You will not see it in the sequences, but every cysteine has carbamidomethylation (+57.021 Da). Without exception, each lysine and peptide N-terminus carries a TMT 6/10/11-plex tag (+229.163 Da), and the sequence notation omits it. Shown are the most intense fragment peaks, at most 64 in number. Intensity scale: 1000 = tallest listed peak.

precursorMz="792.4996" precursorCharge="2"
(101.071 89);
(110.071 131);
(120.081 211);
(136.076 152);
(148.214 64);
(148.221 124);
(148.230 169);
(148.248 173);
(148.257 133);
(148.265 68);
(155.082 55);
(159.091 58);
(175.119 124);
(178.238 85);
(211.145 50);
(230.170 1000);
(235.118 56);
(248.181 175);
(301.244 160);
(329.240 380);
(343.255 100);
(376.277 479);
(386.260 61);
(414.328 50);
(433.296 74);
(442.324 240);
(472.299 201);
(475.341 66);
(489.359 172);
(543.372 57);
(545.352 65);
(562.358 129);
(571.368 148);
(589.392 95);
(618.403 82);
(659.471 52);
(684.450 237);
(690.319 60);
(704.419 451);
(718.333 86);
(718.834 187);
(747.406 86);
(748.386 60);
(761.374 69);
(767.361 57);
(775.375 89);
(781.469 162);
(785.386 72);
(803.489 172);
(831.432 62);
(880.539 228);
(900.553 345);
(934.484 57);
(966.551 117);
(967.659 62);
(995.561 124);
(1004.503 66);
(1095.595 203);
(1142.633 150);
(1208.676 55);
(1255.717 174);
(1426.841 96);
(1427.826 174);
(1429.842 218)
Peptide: LEVIPQIWK [high]
Modified residues: only the fixed ones | Elemental formula: C71[13C]8H128N14[15N]2O17 | Calculated monoisotopic mass: 1582.9852 Da | Precursor error: -0.4 ppm | Intensity explained: 30% | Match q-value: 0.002 | Protein match: Small ribosomal subunit protein mS39 (PTCD3, A0ABI7VZY3) | Protein positions: 515-523 | Organism: Felis catus | Precursor neutral mass: 1582.985 Da
Peaks accounted for: {"intact tag": 230.17, "y1": 376.28, "y5": 900.55, "b4": 684.45, "b2": 472.30, "b3": 571.37, "y2": 562.36, "b1": 343.26, "immonium Q": 101.07, "immonium W": 159.09, "a3": 543.37}

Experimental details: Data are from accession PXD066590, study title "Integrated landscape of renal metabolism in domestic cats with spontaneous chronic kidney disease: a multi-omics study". The biological source of the sample is Felis catus. The sample: material: kidney medulla. Proteins were cut into peptides with trypsin. The instrument was Orbitrap Fusion Lumos.